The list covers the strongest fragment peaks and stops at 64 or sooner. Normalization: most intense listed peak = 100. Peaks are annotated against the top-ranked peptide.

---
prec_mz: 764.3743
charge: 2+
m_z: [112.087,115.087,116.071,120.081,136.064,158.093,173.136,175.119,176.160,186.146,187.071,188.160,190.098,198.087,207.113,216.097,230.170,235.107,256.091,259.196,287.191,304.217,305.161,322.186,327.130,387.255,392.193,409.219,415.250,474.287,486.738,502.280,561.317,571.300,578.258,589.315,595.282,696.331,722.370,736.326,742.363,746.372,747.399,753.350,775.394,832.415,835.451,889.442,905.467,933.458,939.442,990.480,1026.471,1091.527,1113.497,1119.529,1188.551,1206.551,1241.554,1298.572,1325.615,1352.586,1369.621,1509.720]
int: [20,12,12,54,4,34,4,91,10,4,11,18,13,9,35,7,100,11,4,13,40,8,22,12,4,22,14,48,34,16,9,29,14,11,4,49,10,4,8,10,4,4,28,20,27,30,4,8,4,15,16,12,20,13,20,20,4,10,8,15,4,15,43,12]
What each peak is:
- 175.12: y1
- 322.19: y2
- 409.22: y3
- 595.28: y5
- 696.33: y6
- 753.35: y7
- 939.44: y8
- 1026.47: y9
- 1113.50: y10
- 1241.55: y11
- 287.19: b1
- 415.25: b2
- 502.28: b3
- 589.32: b4
- 775.39: b5
- 832.42: b6
- 933.46: b7
- 990.48: b8
- 1119.53: b9
- 1206.55: b10
- 158.09: y1-NH3
- 305.16: y2-NH3
- 392.19: y3-NH3
- 578.26: y5-NH3
- 736.33: y7-NH3
- 571.30: b4-H2O
- 1188.55: b10-H2O
- 259.20: a1
- 387.26: a2
- 474.29: a3
- 561.32: a4
- 747.40: a5
- 905.47: a7
- 1091.53: a9
- 187.07: int(GE)
- 198.09: int(QS-H2O)
- 207.11: int(SF-CO)
- 216.10: int(QS)
- 235.11: int(SF)
- 112.09: R-NH3 immonium
- 120.08: F immonium
- 230.17: tag ion
Ranking:
- [TMT6plex]-GQSSWGTGESFR (confidence 0.99)
Modified residues: a TMT 6/10/11-plex tag on the N-terminus
Molecular formula: C63[13C]4H99N18[15N]O22
Theoretical neutral mass: 1526.7317 Da
Explained intensity: 82%
Cleavages seen: 11 of 11
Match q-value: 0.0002
Protein match: Lamin-B2 (LMNB2, Q03252)
Taxon: Homo sapiens
Neutral mass: 1526.734 Da

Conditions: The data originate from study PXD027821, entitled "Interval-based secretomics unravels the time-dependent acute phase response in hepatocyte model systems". The sample derives from Homo sapiens. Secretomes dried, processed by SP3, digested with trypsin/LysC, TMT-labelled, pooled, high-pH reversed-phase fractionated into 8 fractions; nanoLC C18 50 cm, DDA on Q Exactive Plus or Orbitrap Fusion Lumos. The proteins underwent trypsin digestion.